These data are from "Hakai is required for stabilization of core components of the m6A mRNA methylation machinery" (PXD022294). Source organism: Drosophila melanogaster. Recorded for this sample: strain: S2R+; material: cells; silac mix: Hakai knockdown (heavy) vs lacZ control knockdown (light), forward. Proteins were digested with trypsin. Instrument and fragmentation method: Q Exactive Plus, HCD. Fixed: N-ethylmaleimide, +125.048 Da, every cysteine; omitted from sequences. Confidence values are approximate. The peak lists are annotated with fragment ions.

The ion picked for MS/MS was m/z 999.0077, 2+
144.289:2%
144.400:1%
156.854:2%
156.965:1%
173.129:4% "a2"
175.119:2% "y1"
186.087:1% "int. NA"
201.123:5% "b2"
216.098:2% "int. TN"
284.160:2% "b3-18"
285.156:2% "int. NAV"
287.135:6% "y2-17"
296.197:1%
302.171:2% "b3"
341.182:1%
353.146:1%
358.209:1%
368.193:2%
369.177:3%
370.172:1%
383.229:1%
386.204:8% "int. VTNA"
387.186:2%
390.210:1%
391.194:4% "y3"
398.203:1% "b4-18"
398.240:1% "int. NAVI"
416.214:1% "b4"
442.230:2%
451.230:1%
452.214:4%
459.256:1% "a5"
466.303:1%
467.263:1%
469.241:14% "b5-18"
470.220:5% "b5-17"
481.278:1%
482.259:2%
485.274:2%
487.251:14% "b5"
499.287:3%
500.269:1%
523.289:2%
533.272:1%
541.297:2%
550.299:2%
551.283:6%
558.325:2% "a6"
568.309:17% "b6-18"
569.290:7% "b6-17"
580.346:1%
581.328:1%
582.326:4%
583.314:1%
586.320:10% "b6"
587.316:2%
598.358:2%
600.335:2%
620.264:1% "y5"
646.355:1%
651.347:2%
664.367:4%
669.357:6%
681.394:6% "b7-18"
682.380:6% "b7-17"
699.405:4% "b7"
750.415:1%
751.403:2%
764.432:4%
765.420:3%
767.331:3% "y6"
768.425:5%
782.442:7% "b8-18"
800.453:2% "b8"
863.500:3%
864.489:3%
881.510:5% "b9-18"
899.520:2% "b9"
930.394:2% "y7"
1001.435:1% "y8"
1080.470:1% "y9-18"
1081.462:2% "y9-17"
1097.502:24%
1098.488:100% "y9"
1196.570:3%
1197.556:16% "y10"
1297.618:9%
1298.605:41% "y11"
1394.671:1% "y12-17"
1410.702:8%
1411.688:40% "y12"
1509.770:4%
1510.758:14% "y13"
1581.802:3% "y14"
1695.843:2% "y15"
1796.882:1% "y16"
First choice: TVTNAVITVPAYFNDSQ[+0.9840]R
ID confidence: good
Could also be: TVTNAVITVPAYFN[+0.9840]DSQR [speculative]
The fragments leave the site open.
PTMs: deamidation on Q17; Calculated mass: 1995.9902 Da; Mass error: +5.3 ppm; Matched intensity: 72%; Cleavages seen: 14 of 17; From protein: Heat shock 70 kDa protein cognate 4 (Hsc70-4, P11147); Protein positions: 138-155; Species: Drosophila melanogaster